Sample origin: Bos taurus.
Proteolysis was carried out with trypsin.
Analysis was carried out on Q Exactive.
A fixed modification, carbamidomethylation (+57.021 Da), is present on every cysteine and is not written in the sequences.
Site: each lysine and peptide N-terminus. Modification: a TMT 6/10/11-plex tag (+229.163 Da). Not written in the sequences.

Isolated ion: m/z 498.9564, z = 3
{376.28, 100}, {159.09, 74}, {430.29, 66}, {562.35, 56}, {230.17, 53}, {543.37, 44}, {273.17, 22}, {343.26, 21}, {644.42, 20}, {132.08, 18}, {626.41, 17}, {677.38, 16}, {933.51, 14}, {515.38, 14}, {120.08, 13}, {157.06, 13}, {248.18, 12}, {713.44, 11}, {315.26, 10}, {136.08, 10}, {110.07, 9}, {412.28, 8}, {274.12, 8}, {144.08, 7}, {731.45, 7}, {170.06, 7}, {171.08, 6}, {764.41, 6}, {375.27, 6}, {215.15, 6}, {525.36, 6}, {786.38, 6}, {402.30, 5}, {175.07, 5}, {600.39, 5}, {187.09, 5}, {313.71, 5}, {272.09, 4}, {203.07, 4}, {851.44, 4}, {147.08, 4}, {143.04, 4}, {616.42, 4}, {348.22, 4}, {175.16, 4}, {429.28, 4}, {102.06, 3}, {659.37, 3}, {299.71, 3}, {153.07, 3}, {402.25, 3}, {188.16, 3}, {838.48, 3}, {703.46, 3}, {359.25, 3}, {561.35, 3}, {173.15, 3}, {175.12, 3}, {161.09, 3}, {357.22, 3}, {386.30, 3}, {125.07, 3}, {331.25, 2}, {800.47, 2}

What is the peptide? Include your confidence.
LSLTSSDWK
Probability: 0.99

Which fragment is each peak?
y1 (376.28), W immonium (159.09), b2 (430.29), y2 (562.35), intact tag (230.17), b3 (543.37), y2-NH3++ (273.17), b1 (343.26), b4 (644.42), b4-H2O (626.41), y3 (677.38), b7 (933.51), a3 (515.38), internal-SS-H2O (157.06), b5-H2O (713.44), a1 (315.26), b2-H2O (412.28), b5 (731.45), y4 (764.41), b3-H2O (525.36), internal-SS (175.07), internal-SD (203.07), y5 (851.44), internal-SS-CO (147.08), a4 (616.42), y3-H2O (659.37), a5 (703.46), y1-NH3 (359.25), b6-H2O (800.47)

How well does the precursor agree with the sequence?
A theoretical m/z of 498.9571 puts the error at -1.4 ppm.

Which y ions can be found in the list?
y1, y2, y3, y4 and y5.

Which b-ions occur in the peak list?
b1, b2, b3, b4, b5 and b7.